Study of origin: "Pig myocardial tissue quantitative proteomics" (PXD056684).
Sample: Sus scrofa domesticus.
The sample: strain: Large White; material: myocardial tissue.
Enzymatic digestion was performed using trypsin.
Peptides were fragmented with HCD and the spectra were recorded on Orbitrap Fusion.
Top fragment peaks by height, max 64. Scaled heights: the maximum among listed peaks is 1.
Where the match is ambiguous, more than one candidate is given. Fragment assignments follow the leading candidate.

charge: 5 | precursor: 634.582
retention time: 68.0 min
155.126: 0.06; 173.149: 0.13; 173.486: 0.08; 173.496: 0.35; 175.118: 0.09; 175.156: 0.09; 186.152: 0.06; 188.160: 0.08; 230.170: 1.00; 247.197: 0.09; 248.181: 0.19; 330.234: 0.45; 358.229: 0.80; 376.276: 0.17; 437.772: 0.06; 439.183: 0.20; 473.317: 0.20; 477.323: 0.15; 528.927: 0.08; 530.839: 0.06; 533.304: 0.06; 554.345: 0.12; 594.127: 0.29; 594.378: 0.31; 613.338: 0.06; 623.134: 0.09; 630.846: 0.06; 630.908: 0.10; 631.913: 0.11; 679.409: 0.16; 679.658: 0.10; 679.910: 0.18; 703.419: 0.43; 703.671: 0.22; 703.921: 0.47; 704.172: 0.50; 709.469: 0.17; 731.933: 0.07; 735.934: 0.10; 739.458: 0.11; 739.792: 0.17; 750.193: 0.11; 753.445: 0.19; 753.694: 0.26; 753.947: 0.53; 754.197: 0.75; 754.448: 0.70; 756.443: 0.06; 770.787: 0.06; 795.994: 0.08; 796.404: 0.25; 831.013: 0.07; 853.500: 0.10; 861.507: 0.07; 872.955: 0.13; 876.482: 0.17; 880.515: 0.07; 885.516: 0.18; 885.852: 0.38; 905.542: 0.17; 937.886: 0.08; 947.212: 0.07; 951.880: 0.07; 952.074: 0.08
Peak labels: 376.276 = y(1) +K(tmt), 477.323 = y(2) +T, 703.419 = y(4) +PE, 530.839 = y(5) 2+ +K(tmt), 709.469 = y(6) 2+ +K(tmt), 473.317 = y(6) 3+, 831.013 = y(9) 2+ +AGD, 554.345 = y(9) 3+, 952.074 = y(11) 2+ +LE, 905.542 = y(16) 3+, 937.886 = y(17) 3+ +P, 358.229 = b(1) +(tmt)-Q, 796.404 = b(5), 876.482 = b(12) 2+, 330.234 = a(1), 439.183 = internal PPED, 230.170 = tag ion
Likeliest peptide: (tmt)-QPPEDLK(tmt)LEAGDK(tmt)K(tmt)PETK(tmt) - firm
Modified residues: a TMT 6/10/11-plex tag on the N-terminus, a TMT 6/10/11-plex tag on K7, a TMT 6/10/11-plex tag on K13, a TMT 6/10/11-plex tag on K14 and a TMT 6/10/11-plex tag on K18; Formula: C128[13C]20H247N28[15N]5O41; Intensity explained: 35%; Bonds covered: 10 of 17; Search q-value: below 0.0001; Observed mass: 3167.874 Da; Residues whose order the peaks leave open: P3-D5, L6-K7, L8-E9, A10-D12, P15-E16